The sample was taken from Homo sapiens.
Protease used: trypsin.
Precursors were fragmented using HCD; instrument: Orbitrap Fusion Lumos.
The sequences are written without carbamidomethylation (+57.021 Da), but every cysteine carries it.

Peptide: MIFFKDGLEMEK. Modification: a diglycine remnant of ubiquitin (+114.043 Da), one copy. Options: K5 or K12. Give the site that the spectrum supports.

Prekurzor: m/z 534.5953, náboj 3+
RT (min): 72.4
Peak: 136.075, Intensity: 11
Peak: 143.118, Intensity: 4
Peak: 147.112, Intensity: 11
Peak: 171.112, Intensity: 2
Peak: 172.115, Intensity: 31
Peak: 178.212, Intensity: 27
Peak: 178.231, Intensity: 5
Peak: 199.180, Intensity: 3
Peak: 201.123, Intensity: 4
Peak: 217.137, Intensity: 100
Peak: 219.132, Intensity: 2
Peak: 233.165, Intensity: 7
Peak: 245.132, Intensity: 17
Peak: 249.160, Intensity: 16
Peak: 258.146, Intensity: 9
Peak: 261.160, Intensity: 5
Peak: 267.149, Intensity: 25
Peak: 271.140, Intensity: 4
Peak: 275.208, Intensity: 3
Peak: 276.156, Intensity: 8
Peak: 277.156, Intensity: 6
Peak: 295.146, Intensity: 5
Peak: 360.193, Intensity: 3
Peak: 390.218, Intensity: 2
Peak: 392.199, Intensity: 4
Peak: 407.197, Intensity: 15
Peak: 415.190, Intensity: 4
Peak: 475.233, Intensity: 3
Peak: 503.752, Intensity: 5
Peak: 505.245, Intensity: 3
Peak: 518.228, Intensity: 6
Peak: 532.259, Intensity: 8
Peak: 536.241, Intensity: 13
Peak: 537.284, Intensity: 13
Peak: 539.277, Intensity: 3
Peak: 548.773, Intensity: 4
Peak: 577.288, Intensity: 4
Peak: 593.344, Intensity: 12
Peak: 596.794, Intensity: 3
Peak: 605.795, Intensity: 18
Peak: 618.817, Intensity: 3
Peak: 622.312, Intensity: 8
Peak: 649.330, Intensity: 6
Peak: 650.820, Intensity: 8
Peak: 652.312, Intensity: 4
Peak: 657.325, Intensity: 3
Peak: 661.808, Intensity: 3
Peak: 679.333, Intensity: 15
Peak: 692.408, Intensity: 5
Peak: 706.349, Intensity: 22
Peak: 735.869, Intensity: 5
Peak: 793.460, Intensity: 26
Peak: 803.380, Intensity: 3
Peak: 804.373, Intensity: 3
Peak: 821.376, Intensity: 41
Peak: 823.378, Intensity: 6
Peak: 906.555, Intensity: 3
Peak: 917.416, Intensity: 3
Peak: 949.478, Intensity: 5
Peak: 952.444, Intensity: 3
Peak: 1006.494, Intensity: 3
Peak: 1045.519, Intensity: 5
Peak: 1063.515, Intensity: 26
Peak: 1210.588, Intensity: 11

Placement on K5 fits y3 at 407.197, y6 at 706.349 and y7 at 821.376; placement on K12 does not. It is on K5, making the peptide MIFFK[+114.0429]DGLEMEK.

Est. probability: 99%
Fragment matches:
internal-GL-28 143.118
y1 147.112
internal-GL 171.112
a2 217.137
internal-IF-28 233.165
b2 245.132
y2-18 258.146
internal-IF 261.160
internal-FF-28 267.149
y2 276.156
internal-FF 295.146
internal-FK[+114.0429] 390.218
b3 392.199
y3 407.197
internal-FK[+114.0429]D 505.245
y4-18 518.228
y8^2 532.259
y4 536.241
internal-FFK[+114.0429] 537.284
b4 539.277
y9-18^2 596.794
y9^2 605.795
y5 649.330
internal-FFK[+114.0429]D 652.312
y10^2 679.333
y6 706.349
y11^2 735.869
y7 821.376
y8-18 1045.519
y8 1063.515
y9 1210.588